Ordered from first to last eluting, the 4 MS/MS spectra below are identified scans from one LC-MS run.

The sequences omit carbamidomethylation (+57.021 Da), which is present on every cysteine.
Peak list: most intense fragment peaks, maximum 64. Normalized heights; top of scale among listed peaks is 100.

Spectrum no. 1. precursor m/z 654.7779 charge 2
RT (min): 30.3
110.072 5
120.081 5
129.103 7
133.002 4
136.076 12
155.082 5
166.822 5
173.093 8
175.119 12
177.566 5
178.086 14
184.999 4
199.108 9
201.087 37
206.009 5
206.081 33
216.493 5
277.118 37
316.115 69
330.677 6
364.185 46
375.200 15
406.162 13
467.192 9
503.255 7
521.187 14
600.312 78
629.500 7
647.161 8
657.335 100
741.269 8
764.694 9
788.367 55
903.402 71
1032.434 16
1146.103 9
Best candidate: [+42.0106]-YAEDMGPGAAER
Assignment confidence: 0.99
Other possibilities: none in contention
Share of listed intensity explained: 79%; Backbone bonds with an ion: 9 of 11; Order not fixed by the main ion series: G8-A9, A10-E11
Assignments: 136.076: imm(Y); 155.082: internal GP; 173.093: internal AE-CO; 175.119: y1; 178.086: a1; 201.087: internal AE; 206.081: b1; 277.118: b2; 316.115: internal AED; 375.200: y3; 406.162: b3; 503.255: y5; 521.187: b4; 600.312: y6; 657.335: y7; 788.367: y8; 903.402: y9; 1032.434: y10

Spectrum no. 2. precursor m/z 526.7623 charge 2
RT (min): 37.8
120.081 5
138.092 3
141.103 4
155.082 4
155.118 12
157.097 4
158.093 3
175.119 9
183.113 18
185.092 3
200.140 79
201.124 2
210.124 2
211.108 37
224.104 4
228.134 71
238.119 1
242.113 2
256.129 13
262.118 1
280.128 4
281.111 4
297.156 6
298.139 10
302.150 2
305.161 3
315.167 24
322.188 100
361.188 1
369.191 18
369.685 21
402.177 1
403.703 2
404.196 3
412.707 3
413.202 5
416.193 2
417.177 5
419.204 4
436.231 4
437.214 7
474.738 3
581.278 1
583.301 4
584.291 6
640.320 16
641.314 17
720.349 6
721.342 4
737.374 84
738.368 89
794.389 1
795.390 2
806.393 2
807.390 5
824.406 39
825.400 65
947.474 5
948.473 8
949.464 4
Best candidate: NLSPGFN[+0.9840]FR
Assignment confidence: 0.99
Other possibilities: none in contention
Share of listed intensity explained: 71%; Backbone bonds with an ion: 7 of 8; Order not fixed by the main ion series: N1-L2
Assignments: 120.081: imm(F); 155.082: internal PG; 157.097: internal SP-CO; 158.093: y1-NH3; 175.119: y1; 183.113: internal LS-H2O; 185.092: internal SP; 200.140: a2; 201.124: internal LS; 210.124: b2-H2O; 211.108: b2-NH3; 224.104: internal SPG-H2O; 228.134: b2; 242.113: internal SPG; 297.156: b3-H2O; 298.139: b3-NH3; 302.150: internal PGF; 305.161: y2-NH3; 315.167: b3; 322.188: y2; 369.685: y6^2; 404.196: y7-H2O^2; 413.202: y7^2; 417.177: internal PGFN[+0.9840]; 419.204: y3-H2O; 437.214: y3; 584.291: y4; 641.314: y5; 721.342: y6-NH3; 738.368: y6; 807.390: y7-H2O; 825.400: y7

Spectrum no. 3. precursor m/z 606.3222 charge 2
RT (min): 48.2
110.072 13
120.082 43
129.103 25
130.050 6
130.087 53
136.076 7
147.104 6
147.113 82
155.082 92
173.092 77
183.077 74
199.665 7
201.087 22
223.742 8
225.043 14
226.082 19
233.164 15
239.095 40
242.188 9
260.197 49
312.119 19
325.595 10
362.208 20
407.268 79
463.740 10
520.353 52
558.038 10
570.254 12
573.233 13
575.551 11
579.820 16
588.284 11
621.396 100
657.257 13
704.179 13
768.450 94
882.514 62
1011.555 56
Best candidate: EAENFTLFIK
Assignment confidence: 0.95
Other possibilities: none in contention
Share of listed intensity explained: 66%; Backbone bonds with an ion: 7 of 9; Order not fixed by the main ion series: E1-A2, N4-F5
Assignments: 120.082: imm(F); 129.103: y1-H2O; 130.087: y1-NH3; 147.113: y1; 173.092: a2; 183.077: b2-H2O; 201.087: b2; 242.188: y2-H2O; 260.197: y2; 312.119: b3-H2O; 362.208: internal FTL; 407.268: y3; 520.353: y4; 573.233: b5-H2O; 621.396: y5; 882.514: y7; 1011.555: y8

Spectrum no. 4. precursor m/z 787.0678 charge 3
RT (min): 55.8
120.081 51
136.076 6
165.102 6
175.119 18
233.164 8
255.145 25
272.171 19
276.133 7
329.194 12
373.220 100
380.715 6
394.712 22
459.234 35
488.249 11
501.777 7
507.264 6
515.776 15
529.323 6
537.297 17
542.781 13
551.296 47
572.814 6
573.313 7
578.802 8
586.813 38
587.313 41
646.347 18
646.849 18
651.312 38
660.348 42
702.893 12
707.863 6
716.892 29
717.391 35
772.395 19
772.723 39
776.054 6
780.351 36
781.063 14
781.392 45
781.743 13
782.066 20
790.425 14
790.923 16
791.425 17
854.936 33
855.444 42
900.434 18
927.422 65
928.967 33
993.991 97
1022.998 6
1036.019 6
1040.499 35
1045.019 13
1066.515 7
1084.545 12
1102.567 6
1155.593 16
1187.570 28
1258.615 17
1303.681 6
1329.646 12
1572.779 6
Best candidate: ARRFQEELAAFLFEYDTPR
Assignment confidence: 0.99
Other possibilities: none in contention
Share of listed intensity explained: 78%; Backbone bonds with an ion: 14 of 18; Order not fixed by the main ion series: A1-R2, R3-E6
Assignments: 120.081: imm(F); 136.076: imm(Y); 175.119: y1; 255.145: y2-NH3; 272.171: y2; 276.133: internal FQ; 373.220: y3; 394.712: b6^2; 459.234: b7^2; 488.249: y4; 507.264: b8-NH3^2; 515.776: b8^2; 542.781: b9-NH3^2; 551.296: b9^2; 586.813: b10^2; 587.313: b10^2 13C; 651.312: y5; 660.348: b11^2; 716.892: b12^2; 717.391: b12^2 13C; 780.351: y6; 781.063: parent-H2O^3; 781.392: parent-NH3^3; 790.425: b13^2; 790.923: b13^2 13C; 791.425: b13^2 13C2; 854.936: b14^2; 855.444: b14^2 13C; 900.434: b7-NH3; 927.422: y7; 993.991: b16^2; 1040.499: y8; 1066.515: y17^2; 1084.545: b9-NH3; 1155.593: b10-NH3; 1187.570: y9; 1258.615: y10; 1329.646: y11

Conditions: Species sampled: Homo sapiens. Enzymatic digestion was performed using trypsin. Fragmentation: HCD.